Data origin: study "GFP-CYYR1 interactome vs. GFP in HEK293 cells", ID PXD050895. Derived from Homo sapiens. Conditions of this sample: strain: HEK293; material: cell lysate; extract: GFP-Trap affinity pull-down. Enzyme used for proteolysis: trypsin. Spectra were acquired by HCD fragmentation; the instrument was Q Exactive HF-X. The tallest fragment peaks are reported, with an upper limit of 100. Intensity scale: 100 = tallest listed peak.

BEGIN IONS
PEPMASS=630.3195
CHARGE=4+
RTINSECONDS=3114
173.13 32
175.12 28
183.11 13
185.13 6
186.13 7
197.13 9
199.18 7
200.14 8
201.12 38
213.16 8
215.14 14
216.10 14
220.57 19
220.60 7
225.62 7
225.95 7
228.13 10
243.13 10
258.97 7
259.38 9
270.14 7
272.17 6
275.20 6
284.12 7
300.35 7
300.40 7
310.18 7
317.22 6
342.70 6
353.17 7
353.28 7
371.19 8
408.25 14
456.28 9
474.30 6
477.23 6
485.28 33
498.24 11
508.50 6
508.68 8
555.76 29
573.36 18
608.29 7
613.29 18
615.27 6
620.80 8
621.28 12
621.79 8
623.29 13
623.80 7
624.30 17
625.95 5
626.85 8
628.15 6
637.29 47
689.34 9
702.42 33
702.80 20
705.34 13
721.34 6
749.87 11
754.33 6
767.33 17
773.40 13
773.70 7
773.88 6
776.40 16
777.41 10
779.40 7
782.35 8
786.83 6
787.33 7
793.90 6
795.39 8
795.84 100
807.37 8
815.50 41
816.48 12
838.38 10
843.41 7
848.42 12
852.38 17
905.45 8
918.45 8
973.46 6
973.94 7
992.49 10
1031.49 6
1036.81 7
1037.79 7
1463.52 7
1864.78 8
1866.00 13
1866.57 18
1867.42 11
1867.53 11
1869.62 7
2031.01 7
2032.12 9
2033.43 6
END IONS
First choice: RGATELTHEDYMEGILEVQAKK, firm, 99%
Precursor error: -1.8 ppm
Bonds covered: 11 of 21
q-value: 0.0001
Protein's organism: Homo sapiens
Observed mass: 2517.249 Da
Fragment annotation: [(275.20, "y2"), (342.70, "y6-H2O 2+"), (408.25, "y7 2+"), (456.28, "y8-NH3 2+"), (474.30, "y4"), (498.24, "b9 2+"), (555.76, "b10 2+"), (573.36, "y5"), (637.29, "b11 2+"), (702.42, "y6"), (702.80, "b12 2+"), (767.33, "b13 2+"), (786.83, "b14-H2O 2+"), (787.33, "b14-NH3 2+"), (795.84, "b14 2+"), (815.50, "y7"), (848.42, "b8-H2O"), (852.38, "b15 2+"), (973.46, "b17 2+")]